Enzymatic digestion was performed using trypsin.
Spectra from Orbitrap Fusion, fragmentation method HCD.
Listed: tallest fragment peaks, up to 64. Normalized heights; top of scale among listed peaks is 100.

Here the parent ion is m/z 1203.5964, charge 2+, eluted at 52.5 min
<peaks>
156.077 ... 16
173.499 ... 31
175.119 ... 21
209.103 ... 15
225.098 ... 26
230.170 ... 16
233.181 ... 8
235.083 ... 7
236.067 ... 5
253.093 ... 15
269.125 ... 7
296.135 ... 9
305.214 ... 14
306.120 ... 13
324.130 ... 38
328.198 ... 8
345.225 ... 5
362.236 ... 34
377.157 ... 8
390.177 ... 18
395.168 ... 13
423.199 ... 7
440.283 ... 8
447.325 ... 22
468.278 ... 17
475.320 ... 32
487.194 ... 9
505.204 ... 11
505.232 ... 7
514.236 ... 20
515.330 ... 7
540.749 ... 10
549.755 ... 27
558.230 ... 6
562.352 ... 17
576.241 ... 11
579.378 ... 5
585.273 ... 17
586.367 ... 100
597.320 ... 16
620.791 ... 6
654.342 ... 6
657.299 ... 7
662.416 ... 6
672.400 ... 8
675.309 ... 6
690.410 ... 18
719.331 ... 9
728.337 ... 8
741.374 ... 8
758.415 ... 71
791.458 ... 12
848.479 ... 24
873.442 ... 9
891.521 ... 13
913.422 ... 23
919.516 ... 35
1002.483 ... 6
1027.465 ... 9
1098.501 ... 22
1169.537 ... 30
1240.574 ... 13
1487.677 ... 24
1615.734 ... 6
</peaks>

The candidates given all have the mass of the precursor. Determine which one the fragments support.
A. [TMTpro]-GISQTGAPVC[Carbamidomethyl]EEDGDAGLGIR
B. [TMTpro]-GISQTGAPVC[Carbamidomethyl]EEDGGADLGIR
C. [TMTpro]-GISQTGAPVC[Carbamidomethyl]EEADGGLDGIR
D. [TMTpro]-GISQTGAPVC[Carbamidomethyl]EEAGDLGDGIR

A
In terms of matched b and y ions, the counts are 16 for A, 14 for B, 13 for C and 13 for D.

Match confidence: 99%
Identified fragments: 175.12 y1, 345.23 y3, 515.33 y5, 586.37 y6, 758.42 y8, 873.44 y9, 1002.48 y10, 1487.68 y14, 1615.73 y16, 362.24 b1, 475.32 b2, 562.35 b3, 690.41 b4, 791.46 b5, 848.48 b6, 919.52 b7, 328.20 y3-NH3, 672.40 b4-H2O, 447.33 a2, 662.42 a4, 891.52 a7, 305.21 tag ion